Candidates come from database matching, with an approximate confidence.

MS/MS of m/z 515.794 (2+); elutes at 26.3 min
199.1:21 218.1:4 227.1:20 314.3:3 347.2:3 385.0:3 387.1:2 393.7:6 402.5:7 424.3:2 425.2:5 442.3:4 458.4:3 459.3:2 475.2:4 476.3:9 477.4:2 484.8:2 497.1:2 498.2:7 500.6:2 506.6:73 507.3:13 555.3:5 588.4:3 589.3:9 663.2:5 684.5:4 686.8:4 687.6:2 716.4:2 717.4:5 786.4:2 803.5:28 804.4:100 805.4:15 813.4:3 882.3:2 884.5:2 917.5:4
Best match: LLSQLEQ(deam)AK
Certainty: very strong
Modifications: deamidation on Q7
Chemical formula: C45H79N11O16
Calculated monoisotopic mass: 1029.5706 Da
Explained intensity: 75%
Cleavages seen: 8 of 8
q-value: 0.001
Species: Mycobacterium tuberculosis
Measured neutral mass: 1029.573 Da
Residues whose order the peaks leave open: none
Identified fragments: 804.4 y7; 506.6 precursor-H2O 2+; 199.1 a2; 227.1 b2; 805.4 y7 13C; 476.3 y4; 589.3 y5; 555.3 b5; 425.2 b4-NH3; 717.4 y6; 917.5 y8; 442.3 b4; 684.5 b6; 218.1 y2; 314.3 b3; 813.4 b7; 347.2 y3; 786.4 y7-H2O; 477.4 y4 13C; 424.3 b4-H2O; 884.5 b8

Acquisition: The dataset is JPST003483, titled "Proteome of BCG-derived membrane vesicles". Organism(s): Mycobacterium tuberculosis variant bovis BCG. The proteomes of membrane vesicles (extracellular vesicles) from Mycobacterium bovis BCG were compared between two culture conditions: static culture in Sauton's medium, used for vaccine production, and planktonic culture in Mueller-Hinton II broth. Two samples came from each condition. Recorded for this sample: strain: BCG; material: membrane vesicles; extract: SDS-PAGE in-gel tryptic digest. The sample was digested using trypsin. For these measurements the instrument was LTQ Orbitrap Velos Pro. Low-resolution MS/MS; allow 0.5 m/z on fragment masses.